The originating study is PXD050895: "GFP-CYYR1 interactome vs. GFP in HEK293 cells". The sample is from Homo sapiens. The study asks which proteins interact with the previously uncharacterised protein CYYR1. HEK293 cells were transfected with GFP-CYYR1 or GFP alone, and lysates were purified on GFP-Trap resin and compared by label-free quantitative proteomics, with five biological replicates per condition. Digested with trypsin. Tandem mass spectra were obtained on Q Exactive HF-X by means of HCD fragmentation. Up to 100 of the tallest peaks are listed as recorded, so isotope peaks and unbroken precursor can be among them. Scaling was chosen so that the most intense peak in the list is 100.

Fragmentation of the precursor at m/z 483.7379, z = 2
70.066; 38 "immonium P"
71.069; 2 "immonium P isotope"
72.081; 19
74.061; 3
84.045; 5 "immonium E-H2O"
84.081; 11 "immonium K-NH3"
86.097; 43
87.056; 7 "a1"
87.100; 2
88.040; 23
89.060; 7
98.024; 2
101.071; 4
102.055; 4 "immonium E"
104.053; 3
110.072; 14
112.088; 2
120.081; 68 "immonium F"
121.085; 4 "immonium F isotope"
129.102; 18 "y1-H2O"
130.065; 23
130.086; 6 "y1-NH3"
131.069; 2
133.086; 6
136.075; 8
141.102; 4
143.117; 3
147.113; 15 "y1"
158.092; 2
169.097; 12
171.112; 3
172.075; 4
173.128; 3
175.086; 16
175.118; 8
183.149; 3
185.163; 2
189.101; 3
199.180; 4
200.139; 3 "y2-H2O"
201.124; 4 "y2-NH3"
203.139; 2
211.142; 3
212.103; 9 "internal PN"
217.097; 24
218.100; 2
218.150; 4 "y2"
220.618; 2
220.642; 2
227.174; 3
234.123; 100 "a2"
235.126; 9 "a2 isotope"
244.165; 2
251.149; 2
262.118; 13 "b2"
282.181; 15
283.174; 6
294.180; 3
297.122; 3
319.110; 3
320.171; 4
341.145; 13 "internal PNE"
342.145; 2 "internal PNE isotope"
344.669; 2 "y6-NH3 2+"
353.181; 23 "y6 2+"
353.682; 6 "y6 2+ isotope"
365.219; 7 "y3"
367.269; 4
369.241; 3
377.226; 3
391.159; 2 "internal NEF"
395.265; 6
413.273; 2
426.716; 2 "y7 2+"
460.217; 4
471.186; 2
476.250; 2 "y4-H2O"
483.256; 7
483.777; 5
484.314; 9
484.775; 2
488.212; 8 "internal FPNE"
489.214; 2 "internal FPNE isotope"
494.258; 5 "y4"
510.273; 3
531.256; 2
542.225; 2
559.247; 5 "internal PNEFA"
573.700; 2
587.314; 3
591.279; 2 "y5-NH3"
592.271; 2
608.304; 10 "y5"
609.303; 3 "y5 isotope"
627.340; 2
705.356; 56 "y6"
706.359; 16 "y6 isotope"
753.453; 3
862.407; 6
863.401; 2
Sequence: NFPNEFAK
Estimated confidence: 0.99
PTMs: none
Chemical formula: C45H63N11O13
Share of listed intensity explained: 56%
From protein: Density-regulated protein (DENR, O43583)
Species: Homo sapiens
Observed mass: 965.461 Da
Residues whose order the peaks leave open: none